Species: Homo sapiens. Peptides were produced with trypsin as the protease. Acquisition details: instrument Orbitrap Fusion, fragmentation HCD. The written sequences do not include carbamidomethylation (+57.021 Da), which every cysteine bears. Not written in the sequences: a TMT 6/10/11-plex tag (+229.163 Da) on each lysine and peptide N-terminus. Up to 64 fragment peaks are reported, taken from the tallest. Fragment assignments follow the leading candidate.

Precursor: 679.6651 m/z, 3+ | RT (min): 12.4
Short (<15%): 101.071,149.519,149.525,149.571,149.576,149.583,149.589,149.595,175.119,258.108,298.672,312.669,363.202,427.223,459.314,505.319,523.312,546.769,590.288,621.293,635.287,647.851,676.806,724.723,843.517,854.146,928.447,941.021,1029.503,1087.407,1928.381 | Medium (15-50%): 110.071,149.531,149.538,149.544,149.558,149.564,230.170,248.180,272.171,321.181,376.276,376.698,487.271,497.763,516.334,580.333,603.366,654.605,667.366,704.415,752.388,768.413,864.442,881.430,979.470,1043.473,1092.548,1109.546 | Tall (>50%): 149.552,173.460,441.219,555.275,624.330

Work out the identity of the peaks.
- 101.071: imm. Q
- 110.071: imm. H
- 230.170: intact tag
- 258.108: internal-QE
- 312.669: b3 2+
- 376.276: y1
- 376.698: b4 2+
- 441.219: b5 2+
- 459.314: y2-CH4SO
- 487.271: b2
- 497.763: b6 2+
- 516.334: y3-CH4SO
- 523.312: y2
- 555.275: b7 2+
- 580.333: y3
- 603.366: y4-CH4SO
- 624.330: b3
- 635.287: b8 2+
- 667.366: y4
- 676.806: b9-H2O 2+
- 704.415: y5-CH4SO
- 752.388: b4
- 768.413: y5
- 864.442: y6-CH4SO
- 881.430: b5
- 928.447: y6
- 979.470: y7-CH4SO
- 1043.473: y7
- 1109.546: b7

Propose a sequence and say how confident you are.
QEHQELDCTSGM(+15.99)K (prob. 99%)

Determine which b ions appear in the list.
b2, b3, b4, b5, b6, b7 and b8.